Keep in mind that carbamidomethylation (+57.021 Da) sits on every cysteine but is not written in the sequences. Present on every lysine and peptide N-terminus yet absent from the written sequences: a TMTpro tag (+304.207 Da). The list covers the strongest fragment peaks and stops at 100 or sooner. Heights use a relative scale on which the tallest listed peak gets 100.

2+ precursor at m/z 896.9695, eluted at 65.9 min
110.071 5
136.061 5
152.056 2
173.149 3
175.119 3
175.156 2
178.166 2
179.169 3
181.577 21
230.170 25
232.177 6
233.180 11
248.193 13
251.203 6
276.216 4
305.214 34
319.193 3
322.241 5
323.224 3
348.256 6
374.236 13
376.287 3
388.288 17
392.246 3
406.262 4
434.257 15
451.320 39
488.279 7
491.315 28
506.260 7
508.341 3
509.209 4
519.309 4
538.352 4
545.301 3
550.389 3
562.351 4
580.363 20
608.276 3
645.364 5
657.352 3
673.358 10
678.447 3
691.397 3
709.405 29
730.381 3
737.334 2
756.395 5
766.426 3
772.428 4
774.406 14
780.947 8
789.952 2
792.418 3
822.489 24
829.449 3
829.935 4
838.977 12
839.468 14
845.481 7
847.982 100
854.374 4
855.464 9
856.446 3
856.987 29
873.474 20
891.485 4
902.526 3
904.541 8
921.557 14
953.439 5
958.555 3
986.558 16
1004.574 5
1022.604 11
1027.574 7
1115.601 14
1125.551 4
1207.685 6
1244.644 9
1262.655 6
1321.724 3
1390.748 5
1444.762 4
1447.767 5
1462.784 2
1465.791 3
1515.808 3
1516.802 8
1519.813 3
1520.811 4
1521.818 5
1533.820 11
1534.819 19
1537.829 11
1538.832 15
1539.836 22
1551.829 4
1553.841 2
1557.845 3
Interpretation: S[Phospho]NGQTVIEEK - firm, 99%
Modified residues: phosphorylation on S1 | Formula: C61[13C]14H128N15[15N]4O28P | Calculated mass: 1791.9265 Da | Precursor mass error: -1.1 ppm | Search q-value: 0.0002
Ions assigned: 847.982 -> parent-98(2+), 451.320 -> y1, 305.214 -> cleaved tag, 709.405 -> y3, 822.489 -> y4, 873.474 -> b6-98, 580.363 -> y2, 986.558 -> b7-98, 921.557 -> y5, 774.406 -> b5-98, 1115.601 -> b8-98, 1022.604 -> y6, 673.358 -> b4-98, 1244.644 -> b9-98, 488.279 -> b2-98, 1207.685 -> y8, 953.439 -> b6-18, 854.374 -> b5-18, 562.351 -> y2-18, 545.301 -> b3-98, 1321.724 -> y9, 691.397 -> y3-18

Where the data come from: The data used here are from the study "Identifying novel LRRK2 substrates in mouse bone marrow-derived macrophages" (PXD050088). This one is from Mus musculus. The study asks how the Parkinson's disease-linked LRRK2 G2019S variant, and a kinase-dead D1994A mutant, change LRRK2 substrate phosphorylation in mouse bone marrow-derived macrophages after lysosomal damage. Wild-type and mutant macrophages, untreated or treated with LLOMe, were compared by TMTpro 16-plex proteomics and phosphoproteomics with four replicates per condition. Cells lysed in urea buffer, reduced, alkylated, digested with LysC and trypsin, TMTpro 16-plex labelled and pooled. Phosphopeptides enriched by sequential metal oxide affinity chromatography (SMOAC), basic reversed-phase fractionated, analysed on an Orbitrap Eclipse with HCD MS2 or SPS MS3. Recorded for this sample: material: bone marrow-derived macrophages. Digestion protease: trypsin. Acquisition: HCD on Orbitrap Eclipse.